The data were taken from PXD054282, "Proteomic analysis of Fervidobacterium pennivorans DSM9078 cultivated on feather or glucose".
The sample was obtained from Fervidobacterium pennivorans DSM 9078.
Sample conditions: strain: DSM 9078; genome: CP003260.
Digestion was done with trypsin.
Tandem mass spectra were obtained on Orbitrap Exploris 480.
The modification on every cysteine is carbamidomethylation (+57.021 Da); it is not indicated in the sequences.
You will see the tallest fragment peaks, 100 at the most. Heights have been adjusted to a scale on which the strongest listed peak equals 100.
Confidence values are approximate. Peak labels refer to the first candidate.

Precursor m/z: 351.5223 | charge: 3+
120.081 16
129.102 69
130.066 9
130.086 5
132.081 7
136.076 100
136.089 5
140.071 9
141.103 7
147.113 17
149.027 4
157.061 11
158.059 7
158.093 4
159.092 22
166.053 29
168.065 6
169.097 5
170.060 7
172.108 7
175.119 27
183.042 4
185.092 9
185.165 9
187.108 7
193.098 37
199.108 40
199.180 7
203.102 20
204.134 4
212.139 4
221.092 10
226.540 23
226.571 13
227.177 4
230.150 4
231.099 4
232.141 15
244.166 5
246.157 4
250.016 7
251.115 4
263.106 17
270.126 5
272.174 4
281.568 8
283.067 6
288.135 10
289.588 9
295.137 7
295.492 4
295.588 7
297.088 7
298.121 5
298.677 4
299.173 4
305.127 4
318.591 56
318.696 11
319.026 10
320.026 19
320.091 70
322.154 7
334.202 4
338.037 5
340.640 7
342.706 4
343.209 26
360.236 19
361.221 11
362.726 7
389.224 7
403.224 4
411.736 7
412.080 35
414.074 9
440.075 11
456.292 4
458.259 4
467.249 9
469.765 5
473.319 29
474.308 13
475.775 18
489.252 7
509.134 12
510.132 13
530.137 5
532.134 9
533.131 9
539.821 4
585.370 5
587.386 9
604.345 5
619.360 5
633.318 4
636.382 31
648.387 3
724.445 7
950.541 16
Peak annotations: {"immonium Y": 136.076, "y1-NH3": 158.093, "immonium W": 159.092, "y3-NH3^2": 172.108, "y1": 175.119, "a2": 203.102, "b2": 231.099, "y2": 232.141, "y5^2": 318.696, "y3-NH3": 343.209, "y3": 360.236, "y6-NH3^2": 403.224, "y6^2": 411.736, "y4-NH3": 456.292, "y7-H2O^2": 467.249, "y4": 473.319, "y5-NH3": 619.360, "y5": 636.382}
Potential peptides: {"TEWYLKGR": "very strong"}
Modifications: none
Monoisotopic mass: 1051.5451 Da
Share of listed intensity explained: 27%
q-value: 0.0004
Protein: Small ribosomal subunit protein uS3 (rpsC, H9UD91)
Protein positions: 165-172
Species: Fervidobacterium pennivorans
Measured neutral mass: 1051.545 Da
Residues whose order the peaks leave open: T1-E2